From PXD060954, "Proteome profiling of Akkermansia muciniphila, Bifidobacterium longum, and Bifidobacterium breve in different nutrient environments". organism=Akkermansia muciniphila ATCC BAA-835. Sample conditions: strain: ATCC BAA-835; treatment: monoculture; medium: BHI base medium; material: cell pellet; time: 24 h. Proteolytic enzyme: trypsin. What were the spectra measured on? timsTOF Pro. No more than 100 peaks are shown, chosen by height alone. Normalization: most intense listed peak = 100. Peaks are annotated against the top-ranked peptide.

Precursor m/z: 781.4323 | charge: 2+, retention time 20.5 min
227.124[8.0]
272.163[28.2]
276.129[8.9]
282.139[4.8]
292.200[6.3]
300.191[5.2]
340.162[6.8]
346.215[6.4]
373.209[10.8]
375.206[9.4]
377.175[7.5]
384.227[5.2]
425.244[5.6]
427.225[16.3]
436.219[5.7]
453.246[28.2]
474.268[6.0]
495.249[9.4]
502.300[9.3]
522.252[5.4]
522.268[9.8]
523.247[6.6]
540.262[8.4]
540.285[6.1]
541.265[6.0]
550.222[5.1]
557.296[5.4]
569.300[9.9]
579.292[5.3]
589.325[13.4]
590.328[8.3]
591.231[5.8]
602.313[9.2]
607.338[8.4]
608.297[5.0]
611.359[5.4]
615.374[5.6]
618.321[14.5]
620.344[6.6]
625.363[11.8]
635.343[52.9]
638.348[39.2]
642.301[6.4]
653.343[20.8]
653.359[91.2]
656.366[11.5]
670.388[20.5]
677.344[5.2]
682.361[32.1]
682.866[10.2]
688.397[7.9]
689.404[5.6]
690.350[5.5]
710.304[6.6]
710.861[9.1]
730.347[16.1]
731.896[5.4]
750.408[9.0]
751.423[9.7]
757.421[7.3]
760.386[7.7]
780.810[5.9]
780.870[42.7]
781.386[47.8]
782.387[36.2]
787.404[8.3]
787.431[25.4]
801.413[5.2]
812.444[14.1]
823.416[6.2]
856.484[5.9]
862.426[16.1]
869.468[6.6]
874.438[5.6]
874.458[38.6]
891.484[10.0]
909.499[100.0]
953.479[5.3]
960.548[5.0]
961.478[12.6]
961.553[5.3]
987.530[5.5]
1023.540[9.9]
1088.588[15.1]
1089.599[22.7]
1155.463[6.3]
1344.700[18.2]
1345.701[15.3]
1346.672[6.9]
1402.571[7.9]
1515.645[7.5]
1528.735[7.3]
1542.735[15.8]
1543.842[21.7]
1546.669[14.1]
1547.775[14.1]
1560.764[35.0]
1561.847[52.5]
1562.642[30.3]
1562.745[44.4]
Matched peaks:
- 346.215: b3
- 474.268: b4
- 502.300: y4
- 557.296: b5-H2O
- 615.374: y5
- 670.388: b6-H2O
- 682.361: y12(2+)
- 682.866: y12(2+) 13C
- 688.397: b6
- 689.404: b6 13C
- 731.896: y13(2+)
- 757.421: b7-H2O
- 787.431: y7
- 874.458: y8
- 987.530: y9
- 1088.588: y10
- 1346.672: y12-NH3
- 1561.847: p
Putative peptide: VVFQTLSGDLVVER
Probability: 0.90
Next best: n/a
PTMs: none | Elemental formula: C70H116N18O22 | Theoretical neutral mass: 1560.8512 Da | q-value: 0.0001 | Protein match: Phenazine biosynthesis protein PhzF family (Amuc_0023, B2UL81) | Protein positions: 91-104 | Order not shown by the fragments: G8-D9, V11-R14